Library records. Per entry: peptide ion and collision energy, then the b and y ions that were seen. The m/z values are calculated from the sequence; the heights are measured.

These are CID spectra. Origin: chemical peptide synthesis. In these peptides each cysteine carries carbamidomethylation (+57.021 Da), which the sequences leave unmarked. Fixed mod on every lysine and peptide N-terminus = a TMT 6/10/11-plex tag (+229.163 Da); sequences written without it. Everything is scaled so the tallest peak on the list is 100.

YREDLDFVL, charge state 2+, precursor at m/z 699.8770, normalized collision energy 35
(231.170,1.00) [y2] (397.206,18.01) [b4 2+] (453.748,3.00) [b5 2+] (511.261,100.00) [b6 2+] (549.335,1.00) [b2] (584.795,74.02) [b7 2+] (606.350,1.00) [y5] (634.330,68.99) [b8 2+] (678.377,6.00) [b3] (793.404,8.00) [b4]
(906.488,1.00) [b5] (1021.515,5.00) [b6] (1168.584,10.00) [b7] (1267.652,2.00) [b8]

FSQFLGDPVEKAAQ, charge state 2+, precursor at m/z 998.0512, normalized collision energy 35
(377.239,3.00) [b1] (464.271,3.00) [b2] (592.329,9.00) [b3] (646.409,7.00) [y4] (739.398,15.00) [b4] (775.451,4.00) [y5] (852.482,17.00) [b5] (853.980,17.00) [b11 2+] (889.498,22.00) [b12 2+] (909.503,6.00) [b6]
(925.017,30.00) [b13 2+] (971.572,75.00) [y7] (1024.530,100.00) [b7] (1086.599,3.00) [y8] (1143.621,13.00) [y9] (1220.651,3.00) [b9] (1256.705,7.00) [y10] (1349.694,6.00) [b10] (1403.773,5.00) [y11] (1618.864,4.00) [y13]

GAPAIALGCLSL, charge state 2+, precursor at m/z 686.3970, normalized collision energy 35
(332.218,9.09) [y3] (358.229,22.72) [b2] (492.249,9.09) [y4] (526.319,18.19) [b4] (549.270,54.55) [y5] (639.403,72.75) [b5] (662.354,77.30) [y6] (710.440,100.00) [b6] (733.391,63.65) [y7] (823.524,95.45) [b7]
(846.475,13.64) [y8] (880.545,22.72) [b8] (1014.565,27.28) [y10] (1040.576,27.28) [b9] (1153.660,4.55) [b10]

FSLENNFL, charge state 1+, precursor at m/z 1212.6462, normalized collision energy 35
(377.239,7.00) [b1] (464.271,15.00) [b2] (577.355,18.99) [b3] (706.397,50.00) [b4] (820.440,33.01) [b5] (836.415,1.00) [y7] (934.483,79.00) [b6] (1081.552,100.00) [b7]

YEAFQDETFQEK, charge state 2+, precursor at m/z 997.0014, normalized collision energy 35
(376.276,40.99) [y1] (393.234,29.00) [b1] (505.318,27.00) [y2] (522.276,79.00) [b2] (593.313,56.98) [b3] (633.377,31.01) [y3] (740.382,50.98) [b4] (780.445,36.01) [y4] (868.440,49.00) [b5] (881.493,60.99) [y5]
(1010.536,100.00) [y6] (1112.510,50.00) [b7] (1125.562,58.01) [y7] (1213.557,25.00) [b8] (1253.621,32.01) [y8] (1360.626,13.00) [b9] (1400.690,43.99) [y9] (1471.727,50.00) [y10] (1488.684,17.00) [b10] (1600.769,27.00) [y11]
(1617.727,30.00) [b11]